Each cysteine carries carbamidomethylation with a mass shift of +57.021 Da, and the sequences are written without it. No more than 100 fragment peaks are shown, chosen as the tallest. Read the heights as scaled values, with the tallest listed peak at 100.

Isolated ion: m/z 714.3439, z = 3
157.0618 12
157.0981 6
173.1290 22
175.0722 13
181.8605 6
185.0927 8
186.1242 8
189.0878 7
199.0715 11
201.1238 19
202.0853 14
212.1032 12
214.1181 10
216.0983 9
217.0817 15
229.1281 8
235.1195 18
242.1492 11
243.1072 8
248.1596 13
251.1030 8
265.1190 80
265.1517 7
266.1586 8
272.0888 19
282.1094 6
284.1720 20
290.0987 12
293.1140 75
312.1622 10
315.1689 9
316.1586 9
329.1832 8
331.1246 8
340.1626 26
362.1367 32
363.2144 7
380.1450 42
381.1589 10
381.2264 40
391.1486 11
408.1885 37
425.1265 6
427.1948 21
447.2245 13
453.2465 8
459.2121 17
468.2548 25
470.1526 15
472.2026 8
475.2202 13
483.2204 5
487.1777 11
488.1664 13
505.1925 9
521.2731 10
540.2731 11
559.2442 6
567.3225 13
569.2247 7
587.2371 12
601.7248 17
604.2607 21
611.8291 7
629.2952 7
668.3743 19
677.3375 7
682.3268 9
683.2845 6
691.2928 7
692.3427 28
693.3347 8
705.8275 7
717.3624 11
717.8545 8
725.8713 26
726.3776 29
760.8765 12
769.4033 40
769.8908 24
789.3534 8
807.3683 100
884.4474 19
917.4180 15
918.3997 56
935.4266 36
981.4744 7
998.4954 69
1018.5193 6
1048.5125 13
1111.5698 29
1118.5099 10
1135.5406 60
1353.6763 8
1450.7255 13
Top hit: SSDTNVSPNQINDTTVSPHK (confident)
Modified residues: none
Molecular formula: C87H141N27O36
Matched intensity: 34%
Bond coverage: 15 of 19
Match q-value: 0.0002
Precursor neutral mass: 2140.010 Da
Peaks accounted for:
mz,ion
157.0618,b2-H2O
175.0722,b2
272.0888,b3-H2O
284.1720,y2
290.0987,b3
315.1689,internal TNV
331.1246,internal DTN
340.1626,internal PNQ
363.2144,y3-H2O
381.2264,y3
391.1486,b4
427.1948,internal SPNQ
453.2465,internal PNQI
468.2548,y4
487.1777,b5-H2O
488.1664,b5-NH3
505.1925,b5
567.3225,y5
587.2371,b6-NH3
604.2607,b6
668.3743,y6
677.3375,y12^2
691.2928,b7
717.3624,y13-NH3^2
725.8713,y13^2
726.3776,y13^2 iso1
760.8765,y14-NH3^2
884.4474,y8
981.4744,y9-NH3
998.4954,y9
1111.5698,y10
1353.6763,y12
1450.7255,y13
Apparently also in the isolation window: YESLQDGNICTK [z=2] - y2 248.1596, b2 293.1140, b3 380.1450, y3 408.1885, y4 521.2731, y6 692.3427, y7 807.3683, y8 935.4266, y9 1048.5125, y10 1135.5406

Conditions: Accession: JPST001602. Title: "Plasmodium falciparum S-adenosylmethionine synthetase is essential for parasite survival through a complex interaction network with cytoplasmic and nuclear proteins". The enzyme used for digestion was trypsin. Fragmentation type: HCD.